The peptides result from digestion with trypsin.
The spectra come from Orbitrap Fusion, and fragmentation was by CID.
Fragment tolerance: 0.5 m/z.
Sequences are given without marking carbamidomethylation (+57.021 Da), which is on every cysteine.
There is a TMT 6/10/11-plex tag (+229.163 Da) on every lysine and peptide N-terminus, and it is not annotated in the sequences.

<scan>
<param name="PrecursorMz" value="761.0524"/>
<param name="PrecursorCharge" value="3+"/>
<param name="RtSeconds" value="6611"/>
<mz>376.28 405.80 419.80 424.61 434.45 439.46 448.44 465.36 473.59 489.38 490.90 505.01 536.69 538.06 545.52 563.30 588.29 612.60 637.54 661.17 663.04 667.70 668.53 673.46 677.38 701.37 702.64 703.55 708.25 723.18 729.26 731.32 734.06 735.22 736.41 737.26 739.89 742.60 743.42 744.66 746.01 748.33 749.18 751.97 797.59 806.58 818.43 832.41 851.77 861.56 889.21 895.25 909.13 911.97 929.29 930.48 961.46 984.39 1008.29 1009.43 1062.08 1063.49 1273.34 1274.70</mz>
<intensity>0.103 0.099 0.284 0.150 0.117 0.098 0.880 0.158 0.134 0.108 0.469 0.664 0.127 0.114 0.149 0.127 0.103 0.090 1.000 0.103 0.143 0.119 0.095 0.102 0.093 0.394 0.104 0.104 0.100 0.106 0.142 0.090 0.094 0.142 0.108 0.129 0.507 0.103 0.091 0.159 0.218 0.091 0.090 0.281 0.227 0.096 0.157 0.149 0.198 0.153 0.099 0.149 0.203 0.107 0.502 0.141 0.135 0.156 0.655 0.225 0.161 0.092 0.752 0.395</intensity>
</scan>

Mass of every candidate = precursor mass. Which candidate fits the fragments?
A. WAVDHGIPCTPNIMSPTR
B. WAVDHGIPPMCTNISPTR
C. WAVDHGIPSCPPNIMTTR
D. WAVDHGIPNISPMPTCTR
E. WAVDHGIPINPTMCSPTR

WAVDHGIPSCPPNIMTTR, labeled C. Matching b and y ions: 10 for A, 11 for B, 14 for C, 10 for D and 11 for E.

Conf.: very high, 99%
Peaks accounted for: 419.80 [b5^2] | 448.44 [b6^2] | 505.01 [b7^2] | 637.54 [y11^2] | 701.37 [b4] | 735.22 [y6] | 832.41 [y7] | 895.25 [b6] | 929.29 [y8] | 930.48 [y8 13C] | 1008.29 [b7] | 1009.43 [b7 13C] | 1273.34 [y11]